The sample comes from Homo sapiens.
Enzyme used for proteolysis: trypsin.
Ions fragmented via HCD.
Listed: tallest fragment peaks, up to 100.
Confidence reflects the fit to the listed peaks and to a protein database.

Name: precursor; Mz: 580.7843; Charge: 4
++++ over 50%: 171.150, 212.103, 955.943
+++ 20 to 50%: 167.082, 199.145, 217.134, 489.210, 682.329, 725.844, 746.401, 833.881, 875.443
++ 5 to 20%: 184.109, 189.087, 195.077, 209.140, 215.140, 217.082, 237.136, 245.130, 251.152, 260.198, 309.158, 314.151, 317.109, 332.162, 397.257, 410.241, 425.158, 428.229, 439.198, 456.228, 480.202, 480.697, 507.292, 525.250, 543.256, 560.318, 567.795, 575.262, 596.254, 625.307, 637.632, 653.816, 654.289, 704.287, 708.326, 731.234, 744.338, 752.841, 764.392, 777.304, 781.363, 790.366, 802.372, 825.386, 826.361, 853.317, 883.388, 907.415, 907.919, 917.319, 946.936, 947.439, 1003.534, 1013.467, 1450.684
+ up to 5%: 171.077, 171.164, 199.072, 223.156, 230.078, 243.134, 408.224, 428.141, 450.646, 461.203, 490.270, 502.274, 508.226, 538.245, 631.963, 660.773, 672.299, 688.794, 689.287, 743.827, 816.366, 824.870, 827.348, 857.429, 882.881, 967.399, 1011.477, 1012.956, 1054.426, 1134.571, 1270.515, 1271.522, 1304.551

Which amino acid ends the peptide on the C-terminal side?
K = lysine.

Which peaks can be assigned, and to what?
260.198 y2 +IK | 397.257 y3 +H | 560.318 y4 +Y | 746.401 y5 +W | 875.443 y6 +E | 1003.534 y7 +K | 502.274 y7^2+ | 1134.571 y8 +M | 567.795 y8^2+ | 625.307 y9^2+ +D | 653.816 y10^2+ +G | 682.329 y11^2+ +G | 1450.684 y12 +S | 725.844 y12^2+ | 790.366 y13^2+ +E | 833.881 y14^2+ +S | 907.415 y15^2+ +F | 955.943 y16^2+ +P | 637.632 y16^3+ | 1012.956 y17^2+ +N | 199.145 b2 +VV | 410.241 b4 +PN | 507.292 b5 +P | 857.429 y6-18 | 781.363 y13-18^2+ | 824.870 y14-18^2+ | 946.936 y16-18^2+ | 490.270 b5-17 | 171.150 a2 | 184.109 PN-28 internal | 189.087 SE-28 internal | 199.072 SE-18 internal | 212.103 PN internal | 217.082 SE internal | 217.134 PF-28 internal | 223.156 HI-28 internal | 230.078 GGD internal | 245.130 PF internal | 251.152 HI internal | 309.158 PNP internal | 314.151 PFS-18 internal | 317.109 SGGD internal | 332.162 PFS internal | 408.224 VPNP internal | 456.228 PNPF internal | 461.203 PFSE internal | 543.256 PNPFS internal | 575.262 MKEW internal | 672.299 PNPFSE internal | 907.919 y15^2+ isotope | 947.439 y16-18^2+ isotope

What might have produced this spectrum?
VVPNPFSESGGDMKEWYHIK
Confidence: very strong